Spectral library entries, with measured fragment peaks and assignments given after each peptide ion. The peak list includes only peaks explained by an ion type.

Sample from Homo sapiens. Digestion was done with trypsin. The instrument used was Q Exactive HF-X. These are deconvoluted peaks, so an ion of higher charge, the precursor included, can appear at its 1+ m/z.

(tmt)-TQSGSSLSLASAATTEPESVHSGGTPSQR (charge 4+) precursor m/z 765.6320
picco 110.072: 148 = imm H
picco 159.077: 108 = int. AS
picco 173.129: 129 = int. SL-CO
picco 175.120: 150 = y(1)
picco 183.113: 69 = int. SL-H2O
picco 185.093: 131 = int. PS
picco 201.124: 129 = int. SL
picco 203.103: 55 = int. TT
picco 212.104: 76 = int. ASA-H2O
picco 227.103: 104 = int. EP
picco 230.114: 66 = int. ASA
picco 230.171: 187 = intact tag
picco 238.119: 67 = int. GTP-H2O
picco 256.130: 84 = int. GTP
picco 296.126: 90 = int. PES-H2O
picco 313.151: 50 = int. PSQ
picco 314.136: 151 = int. PES
picco 459.278: 81 = b(2)
picco 487.264: 187 = y(4)
picco 546.311: 80 = b(3)
picco 585.321: 79 = b(4)-H2O
picco 603.332: 153 = b(4)
picco 672.353: 119 = b(5)-H2O
picco 690.364: 260 = b(5)
picco 702.355: 208 = y(7)
picco 749.401: 74 = a(6)
picco 759.386: 410 = b(6)-H2O
picco 777.397: 402 = b(6)
picco 789.388: 392 = y(8)
picco 872.471: 175 = b(7)-H2O
picco 890.481: 242 = b(7)
picco 926.447: 563 = y(9)
picco 959.503: 840 = b(8)-H2O
picco 977.514: 551 = b(8)
picco 1025.516: 93 = y(10)
picco 1072.585: 182 = b(9)-H2O
picco 1090.599: 58 = b(9)
picco 1112.548: 178 = y(11)
picco 1161.636: 68 = b(10)
picco 1241.591: 57 = y(12)
picco 1320.633: 110 = y(13)-H2O
picco 1338.644: 999 = y(13)
picco 1449.676: 121 = y(14)-H2O
picco 1568.735: 95 = y(15)
picco 1669.782: 94 = y(16)
picco 1740.820: 53 = y(17)
Chance of being right: 0.99

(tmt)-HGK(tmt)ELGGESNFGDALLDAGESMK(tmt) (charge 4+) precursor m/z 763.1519
picco 102.055: 27 = imm E
picco 110.072: 52 = imm H
picco 120.081: 176 = imm F
picco 159.077: 28 = int. GE-CO
picco 187.072: 54 = int. GE
picco 201.124: 13 = int. LD-CO
picco 229.119: 34 = int. LD
picco 230.171: 227 = intact tag
picco 244.094: 29 = int. GGE
picco 300.156: 13 = int. ELG
picco 320.125: 42 = int. FGD
picco 342.203: 22 = int. LLD
picco 367.230: 48 = b(1)
picco 376.277: 271 = y(1)
picco 424.252: 14 = b(2)
picco 507.317: 156 = y(2)
picco 594.350: 254 = y(3)
picco 723.393: 62 = y(4)
picco 780.414: 198 = y(5)
picco 781.510: 18 = b(3)
picco 851.452: 79 = y(6)
picco 910.553: 58 = b(4)
picco 966.479: 104 = y(7)
picco 1023.638: 63 = b(5)
picco 1079.564: 35 = y(8)
picco 1080.660: 40 = b(6)
picco 1137.682: 47 = b(7)
picco 1238.730: 37 = a(8)
picco 1266.724: 187 = b(8)
picco 1325.761: 15 = a(9)
picco 1335.746: 69 = b(9)-H2O
picco 1353.757: 108 = b(9)
picco 1439.806: 54 = a(10)
picco 1449.786: 128 = b(10)-H2O
picco 1467.800: 543 = b(10)
picco 1586.874: 83 = a(11)
picco 1614.869: 145 = b(11)
picco 1654.867: 37 = b(12)-NH3
picco 1671.891: 94 = b(12)
picco 1769.894: 200 = b(13)-NH3
picco 1786.918: 999 = b(13)
picco 1829.960: 43 = a(14)
picco 1840.935: 71 = b(14)-NH3
picco 1857.956: 403 = b(14)
picco 1943.044: 27 = a(15)
picco 1971.041: 76 = b(15)
picco 2199.146: 21 = b(17)
Chance of being right: 0.99

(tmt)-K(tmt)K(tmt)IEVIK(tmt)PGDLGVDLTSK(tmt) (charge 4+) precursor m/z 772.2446
picco 230.171: 435 = intact tag
picco 376.277: 105 = y(1)
picco 463.309: 67 = y(2)
picco 564.357: 69 = y(3)
picco 677.442: 89 = y(4)
picco 792.470: 49 = y(5)
picco 948.560: 34 = y(7)
picco 1029.779: 20 = a(3)
picco 1061.645: 68 = y(8)
picco 1186.817: 70 = b(4)
picco 1330.746: 55 = y(11)
picco 1398.971: 33 = b(6)
picco 1728.237: 24 = a(7)
picco 1756.229: 93 = b(7)
picco 2025.332: 367 = b(10)
picco 2138.418: 24 = b(11)
picco 2195.439: 78 = b(12)
picco 2266.513: 34 = a(13)
picco 2294.510: 32 = b(13)
picco 2409.535: 233 = b(14)
picco 2522.619: 24 = b(15)
picco 3085.972: 999 = parent
Chance of being right: 0.99